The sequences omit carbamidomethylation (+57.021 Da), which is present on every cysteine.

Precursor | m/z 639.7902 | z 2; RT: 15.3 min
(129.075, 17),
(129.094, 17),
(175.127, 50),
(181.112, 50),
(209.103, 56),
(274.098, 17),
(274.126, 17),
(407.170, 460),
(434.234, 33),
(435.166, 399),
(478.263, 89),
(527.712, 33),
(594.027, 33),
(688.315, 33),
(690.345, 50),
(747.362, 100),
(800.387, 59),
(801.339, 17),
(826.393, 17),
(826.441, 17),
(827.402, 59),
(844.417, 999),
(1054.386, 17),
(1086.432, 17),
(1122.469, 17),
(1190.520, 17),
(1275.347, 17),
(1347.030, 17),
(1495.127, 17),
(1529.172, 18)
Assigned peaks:
mz,ion
478.26,y4
690.35,y6
747.36,y7
844.42,y8
435.17,b4
827.40,y8-17
407.17,a4
209.10,internal AH
Possible peptides:
#1 [-17.0265]-QDAHPGPDTTTR, probability 90%
PTMs: cyclisation to pyroglutamate on the N-terminus
Precursor error: +1.7 ppm
Intensity explained: 80%
Bond coverage: 4 of 11
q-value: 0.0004
Taxon: Cicer arietinum
Precursor neutral mass: 1277.566 Da
Order not shown by the fragments: Q1-H4, P7-D8, T9-R12

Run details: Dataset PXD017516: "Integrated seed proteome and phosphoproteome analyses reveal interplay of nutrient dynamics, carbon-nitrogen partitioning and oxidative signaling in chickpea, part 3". Sample from Cicer arietinum. Protease for the digest: trypsin. Instrument for these spectra: TripleTOF 6600.